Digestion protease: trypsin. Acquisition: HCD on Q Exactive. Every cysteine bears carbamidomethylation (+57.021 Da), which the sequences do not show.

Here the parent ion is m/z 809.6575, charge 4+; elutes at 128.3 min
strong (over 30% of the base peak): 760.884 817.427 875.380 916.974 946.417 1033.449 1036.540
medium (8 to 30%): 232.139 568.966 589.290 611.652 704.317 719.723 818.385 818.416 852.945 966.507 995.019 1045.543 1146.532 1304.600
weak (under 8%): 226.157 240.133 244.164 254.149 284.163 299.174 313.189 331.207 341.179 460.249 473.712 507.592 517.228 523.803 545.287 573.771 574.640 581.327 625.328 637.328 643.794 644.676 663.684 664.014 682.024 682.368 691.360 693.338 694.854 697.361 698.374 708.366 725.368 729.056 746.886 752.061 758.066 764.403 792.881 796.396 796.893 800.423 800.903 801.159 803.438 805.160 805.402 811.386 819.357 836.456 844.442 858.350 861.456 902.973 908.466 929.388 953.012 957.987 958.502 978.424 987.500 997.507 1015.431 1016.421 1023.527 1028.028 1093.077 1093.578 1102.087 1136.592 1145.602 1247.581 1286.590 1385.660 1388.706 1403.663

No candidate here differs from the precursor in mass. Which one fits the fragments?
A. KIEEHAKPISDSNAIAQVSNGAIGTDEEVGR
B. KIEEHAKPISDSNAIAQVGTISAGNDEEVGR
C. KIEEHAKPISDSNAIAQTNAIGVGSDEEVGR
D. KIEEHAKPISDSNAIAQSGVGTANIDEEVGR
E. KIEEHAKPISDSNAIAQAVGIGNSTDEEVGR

Chosen: B (KIEEHAKPISDSNAIAQVGTISAGNDEEVGR).

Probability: 0.99
Matched peaks: 232.14 (y2+), 331.21 (y3+), 460.25 (y4+), 473.71 (y9++), 507.59 (b14+++), 517.23 (y10++), 523.80 (b9++), 545.29 (b15+++), 568.97 (b16+++), 573.77 (y11++), 589.29 (y5+), 611.65 (b17+++), 637.33 (b5+), 643.79 (y13-H2O++), 644.68 (b18+++), 663.68 (b19+++), 664.01 (b19+++ M+1), 693.34 (y14-H2O++), 697.36 (b20+++), 704.32 (y6+), 708.37 (b6+), 725.37 (b13++), 760.88 (b14++), 792.88 (y16-H2O++), 805.16 (p-H2O++++), 805.40 (p-NH3++++), 817.43 (b15++), 836.46 (b7+), 852.95 (b16++), 858.35 (y8-NH3+), 875.38 (y8+), 908.47 (b17-NH3++), 916.97 (b17++), 929.39 (y9-NH3+), 946.42 (y9+), 957.99 (b18-NH3++), 966.51 (b18++), 995.02 (b19++), 1015.43 (y10-H2O+), 1016.42 (y10-NH3+), 1033.45 (y10+), 1036.54 (b20-H2O++), 1045.54 (b20++), 1093.08 (b21-H2O++), 1093.58 (b21-NH3++), 1102.09 (b21++), 1136.59 (b22-H2O++), 1145.60 (b22++), 1146.53 (y11+), 1247.58 (y12+), 1286.59 (y13-H2O+), 1304.60 (y13+), 1385.66 (y14-H2O+), 1403.66 (y14+)